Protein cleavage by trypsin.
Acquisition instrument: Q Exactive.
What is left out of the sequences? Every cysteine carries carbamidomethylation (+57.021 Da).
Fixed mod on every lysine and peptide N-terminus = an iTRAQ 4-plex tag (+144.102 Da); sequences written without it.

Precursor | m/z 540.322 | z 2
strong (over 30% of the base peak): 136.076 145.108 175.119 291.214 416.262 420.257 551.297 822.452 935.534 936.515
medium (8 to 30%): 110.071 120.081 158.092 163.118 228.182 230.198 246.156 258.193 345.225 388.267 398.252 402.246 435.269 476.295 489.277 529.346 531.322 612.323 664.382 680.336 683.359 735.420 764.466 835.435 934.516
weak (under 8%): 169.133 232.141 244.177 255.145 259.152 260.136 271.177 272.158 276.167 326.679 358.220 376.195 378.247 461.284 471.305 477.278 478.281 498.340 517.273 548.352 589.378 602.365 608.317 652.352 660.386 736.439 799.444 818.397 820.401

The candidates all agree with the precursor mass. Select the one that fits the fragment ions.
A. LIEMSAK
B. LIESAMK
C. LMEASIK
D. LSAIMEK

Best fit: D

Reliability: 99%
Peaks accounted for: 145.108 is whole tag; 230.198 is a1; 258.193 is b1; 272.158 is internal SAI; 291.214 is y1; 345.225 is b2; 388.267 is a3; 398.252 is b3-H2O; 402.246 is y2-H2O; 416.262 is b3; 420.257 is y2; 529.346 is b4; 531.322 is parent-H2O++; 551.297 is y3; 660.386 is b5; 664.382 is y4; 735.420 is y5; 822.452 is y6